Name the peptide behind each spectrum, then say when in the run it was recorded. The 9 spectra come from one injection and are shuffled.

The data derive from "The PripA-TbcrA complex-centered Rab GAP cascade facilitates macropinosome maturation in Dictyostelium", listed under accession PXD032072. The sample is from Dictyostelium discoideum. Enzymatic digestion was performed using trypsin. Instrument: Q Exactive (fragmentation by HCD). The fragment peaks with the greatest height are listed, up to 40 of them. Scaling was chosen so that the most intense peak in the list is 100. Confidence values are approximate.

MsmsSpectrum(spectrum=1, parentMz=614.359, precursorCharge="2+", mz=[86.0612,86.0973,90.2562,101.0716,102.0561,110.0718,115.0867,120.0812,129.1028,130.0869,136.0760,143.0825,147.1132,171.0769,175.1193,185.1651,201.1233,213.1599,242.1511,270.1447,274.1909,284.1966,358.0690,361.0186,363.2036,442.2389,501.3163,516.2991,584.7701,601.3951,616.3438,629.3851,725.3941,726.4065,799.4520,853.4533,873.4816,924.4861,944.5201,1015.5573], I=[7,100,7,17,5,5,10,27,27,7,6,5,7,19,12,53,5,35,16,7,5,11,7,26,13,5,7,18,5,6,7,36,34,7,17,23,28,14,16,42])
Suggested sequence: LVAAGSLDNIVR
Match probability: 99%
Lower-ranked matches: none
What each peak is:
y1	175.1193
y2	274.1909
y4	501.3163
y5	616.3438
y8	873.4816
y9	944.5201
y10	1015.5573
b2	213.1599
b3	284.1966
a2	185.1651
int(AA-28)	115.0867
int(AA)	143.0825
int(SL)	201.1233
int(VAA)	242.1511
immonium L/I	86.0973
Retention time: 44.9 min

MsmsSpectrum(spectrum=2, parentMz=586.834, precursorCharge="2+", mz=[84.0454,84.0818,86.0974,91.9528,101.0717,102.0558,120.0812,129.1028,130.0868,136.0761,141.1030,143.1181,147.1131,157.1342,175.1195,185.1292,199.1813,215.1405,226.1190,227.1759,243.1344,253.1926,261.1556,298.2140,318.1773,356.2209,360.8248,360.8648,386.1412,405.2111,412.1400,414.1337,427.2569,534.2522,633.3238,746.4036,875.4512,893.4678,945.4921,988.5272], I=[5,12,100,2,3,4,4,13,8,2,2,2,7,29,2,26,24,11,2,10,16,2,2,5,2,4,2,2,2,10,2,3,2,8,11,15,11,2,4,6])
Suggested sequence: ALLEIVESGNK
Match probability: 99%
Lower-ranked matches: none
What each peak is:
y1	147.1131
y2	261.1556
y3	318.1773
y4	405.2111
y5	534.2522
y6	633.3238
y7	746.4036
y8	875.4512
y9	988.5272
b2	185.1292
b3	298.2140
b4	427.2569
y1-18	129.1028
y1-17	130.0868
a2	157.1342
int(LL-28)	199.1813
int(LE-28)	215.1405
int(LL)	227.1759
int(LE)	243.1344
int(LLE)	356.2209
immonium E-18	84.0454
immonium K-17	84.0818
immonium L/I	86.0974
immonium E	102.0558
Retention time: 44.1 min

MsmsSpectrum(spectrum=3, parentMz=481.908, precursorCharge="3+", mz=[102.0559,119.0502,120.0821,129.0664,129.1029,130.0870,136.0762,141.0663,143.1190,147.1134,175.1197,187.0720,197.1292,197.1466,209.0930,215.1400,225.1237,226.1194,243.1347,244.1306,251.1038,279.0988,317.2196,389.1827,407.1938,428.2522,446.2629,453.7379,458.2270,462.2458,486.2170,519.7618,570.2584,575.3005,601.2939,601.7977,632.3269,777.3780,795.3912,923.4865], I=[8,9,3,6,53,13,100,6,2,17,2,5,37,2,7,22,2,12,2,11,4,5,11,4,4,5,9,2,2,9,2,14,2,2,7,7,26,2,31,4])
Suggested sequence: ELYDKYGEEGLK
Match probability: 99%
Lower-ranked matches: none
What each peak is:
y1	147.1134
y3	317.2196
y4	446.2629
y5	575.3005
y6	632.3269
y7	795.3912
y8	923.4865
y8^2	462.2458
y9^2	519.7618
y10^2	601.2939
b2	243.1347
y1-18	129.1029
y1-17	130.0870
y4-18	428.2522
y7-18	777.3780
y8-17^2	453.7379
b2-18	225.1237
a1	102.0559
a2	215.1400
int(GE)	187.0720
int(DK)	244.1306
int(YD-28)	251.1038
int(YD)	279.0988
int(YDK)	407.1938
int(YDKY)	570.2584
immonium Y	136.0762
y10^2 13C	601.7977
Retention time: 31.1 min

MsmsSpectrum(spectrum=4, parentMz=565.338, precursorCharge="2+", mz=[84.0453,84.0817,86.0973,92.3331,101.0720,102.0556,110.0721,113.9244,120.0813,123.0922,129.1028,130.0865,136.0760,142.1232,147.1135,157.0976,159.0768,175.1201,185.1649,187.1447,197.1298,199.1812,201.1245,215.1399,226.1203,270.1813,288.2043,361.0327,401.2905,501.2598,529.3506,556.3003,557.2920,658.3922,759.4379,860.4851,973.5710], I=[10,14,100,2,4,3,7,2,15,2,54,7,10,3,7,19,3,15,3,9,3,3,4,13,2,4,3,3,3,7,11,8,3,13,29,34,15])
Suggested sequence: GVLTTEQIIR
Match probability: 99%
Lower-ranked matches: none
What each peak is:
y1	175.1201
y2	288.2043
y3	401.2905
y4	529.3506
y5	658.3922
y6	759.4379
y7	860.4851
y8	973.5710
b2	157.0976
b3	270.1813
a2	129.1028
int(LT-28)	187.1447
int(LT-18)	197.1298
int(LT)	215.1399
immonium E-18	84.0453
immonium L/I	86.0973
immonium Q	101.0720
immonium E	102.0556
Retention time: 39.6 min

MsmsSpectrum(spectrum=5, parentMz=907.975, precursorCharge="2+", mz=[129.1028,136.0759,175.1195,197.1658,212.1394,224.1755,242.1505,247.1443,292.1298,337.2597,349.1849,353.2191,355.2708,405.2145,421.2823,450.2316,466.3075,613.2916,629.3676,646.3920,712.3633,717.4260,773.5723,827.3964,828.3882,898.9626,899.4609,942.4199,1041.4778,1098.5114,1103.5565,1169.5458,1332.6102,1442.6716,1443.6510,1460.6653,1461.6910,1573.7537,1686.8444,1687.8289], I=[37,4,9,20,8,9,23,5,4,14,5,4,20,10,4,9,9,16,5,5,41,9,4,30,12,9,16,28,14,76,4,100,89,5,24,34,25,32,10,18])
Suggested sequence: KLLQYAGVDDVYTSSR
Match probability: 99%
Lower-ranked matches: none
What each peak is:
y1	175.1195
y3	349.1849
y4	450.2316
y5	613.2916
y6	712.3633
y7	827.3964
y8	942.4199
y9	1041.4778
y10	1098.5114
y11	1169.5458
y12	1332.6102
y13	1460.6653
y14	1573.7537
y15	1686.8444
b3	355.2708
b5	646.3920
b6	717.4260
y13-18	1442.6716
y13-17	1443.6510
b2-18	224.1755
b3-18	337.2597
b4-17	466.3075
b5-17	629.3676
p-18^2	898.9626
p-17^2	899.4609
int(LQ)	242.1505
int(QY)	292.1298
int(LQY)	405.2145
immonium Y	136.0759
Retention time: 41.3 min

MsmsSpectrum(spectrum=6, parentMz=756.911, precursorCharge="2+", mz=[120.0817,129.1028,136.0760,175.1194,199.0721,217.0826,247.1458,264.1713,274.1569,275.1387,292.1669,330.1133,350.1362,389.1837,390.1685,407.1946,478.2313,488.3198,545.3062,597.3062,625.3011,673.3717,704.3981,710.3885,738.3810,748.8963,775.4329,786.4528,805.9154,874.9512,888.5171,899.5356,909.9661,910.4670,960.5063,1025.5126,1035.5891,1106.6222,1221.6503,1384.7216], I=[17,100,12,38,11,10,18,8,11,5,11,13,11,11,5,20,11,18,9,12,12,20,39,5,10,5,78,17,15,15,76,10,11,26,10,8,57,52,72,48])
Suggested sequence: KYDAFLASESILR
Match probability: 99%
Lower-ranked matches: none
What each peak is:
y1	175.1194
y4	488.3198
y6	704.3981
y7	775.4329
y8	888.5171
y9	1035.5891
y10	1106.6222
y11	1221.6503
y12	1384.7216
b2	292.1669
b3	407.1946
b4	478.2313
b5	625.3011
b6	738.3810
y10-17^2	545.3062
b2-18	274.1569
b2-17	275.1387
b3-18	389.1837
b3-17	390.1685
a2	264.1713
a5	597.3062
a6	710.3885
int(SE-18)	199.0721
int(SE)	217.0826
int(YDA)	350.1362
immonium F	120.0817
immonium Y	136.0760
Retention time: 48.5 min

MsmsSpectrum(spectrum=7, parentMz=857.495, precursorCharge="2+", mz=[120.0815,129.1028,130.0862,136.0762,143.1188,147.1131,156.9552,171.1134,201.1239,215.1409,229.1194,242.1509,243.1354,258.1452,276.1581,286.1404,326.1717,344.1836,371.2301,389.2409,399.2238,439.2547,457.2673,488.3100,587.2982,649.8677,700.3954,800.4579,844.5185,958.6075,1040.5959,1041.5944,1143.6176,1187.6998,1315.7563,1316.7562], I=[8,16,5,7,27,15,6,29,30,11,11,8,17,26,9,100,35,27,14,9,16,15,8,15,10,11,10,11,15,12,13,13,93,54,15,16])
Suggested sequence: GLDIQTEIDKIVIEK
Match probability: 99%
Lower-ranked matches: none
What each peak is:
y1	147.1131
y2	276.1581
y3	389.2409
y4	488.3100
y7	844.5185
y10	1187.6998
y11	1315.7563
b2	171.1134
b3	286.1404
b4	399.2238
y1-18	129.1028
y1-17	130.0862
y3-18	371.2301
y11-17^2	649.8677
a2	143.1188
a3	258.1452
int(LD-28)	201.1239
int(EI-28)	215.1409
int(LD)	229.1194
int(IQ)	242.1509
int(EI)	243.1354
int(TEI-18)	326.1717
int(TEI)	344.1836
y11 13C	1316.7562
Retention time: 59.5 min

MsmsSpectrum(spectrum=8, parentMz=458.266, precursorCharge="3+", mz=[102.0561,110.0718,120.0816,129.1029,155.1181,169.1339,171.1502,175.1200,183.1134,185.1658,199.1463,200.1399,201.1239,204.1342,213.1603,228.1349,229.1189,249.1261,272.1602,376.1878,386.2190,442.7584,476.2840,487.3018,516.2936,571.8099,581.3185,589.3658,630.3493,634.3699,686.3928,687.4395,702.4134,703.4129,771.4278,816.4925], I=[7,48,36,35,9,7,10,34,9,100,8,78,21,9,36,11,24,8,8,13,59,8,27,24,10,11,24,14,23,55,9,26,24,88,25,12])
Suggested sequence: IVEFLHFSRPK
Match probability: 99%
Lower-ranked matches: none
What each peak is:
y4	487.3018
y5	634.3699
y6	771.4278
y6^2	386.2190
y7^2	442.7584
y8^2	516.2936
y10^2	630.3493
b2	213.1603
y1-18	129.1029
y9-18^2	571.8099
a2	185.1658
int(VE-28)	201.1239
int(VE)	229.1189
int(VEF)	376.1878
immonium E	102.0561
immonium H	110.0718
immonium F	120.0816
Retention time: 38.5 min

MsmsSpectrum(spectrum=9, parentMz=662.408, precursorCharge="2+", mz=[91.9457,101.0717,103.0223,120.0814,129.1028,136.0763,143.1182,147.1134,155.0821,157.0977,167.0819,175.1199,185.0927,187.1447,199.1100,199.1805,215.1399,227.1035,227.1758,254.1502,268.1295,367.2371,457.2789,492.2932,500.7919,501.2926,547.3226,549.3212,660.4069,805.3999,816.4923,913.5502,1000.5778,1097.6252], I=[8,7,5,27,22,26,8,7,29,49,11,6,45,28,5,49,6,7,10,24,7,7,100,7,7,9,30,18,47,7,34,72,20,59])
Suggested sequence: ILPSPGVLTLASR
Match probability: 99%
Lower-ranked matches: none
What each peak is:
y1	175.1199
y5	547.3226
y6	660.4069
y8	816.4923
y9	913.5502
y9^2	457.2789
y10	1000.5778
y10^2	500.7919
y11	1097.6252
y11^2	549.3212
b2	227.1758
a2	199.1805
int(GV-28)	129.1028
int(PG)	155.0821
int(GV)	157.0977
int(PS-18)	167.0819
int(PS)	185.0927
int(LT-28)	187.1447
int(LT)	215.1399
int(PGV)	254.1502
int(PGVL)	367.2371
Retention time: 53.9 min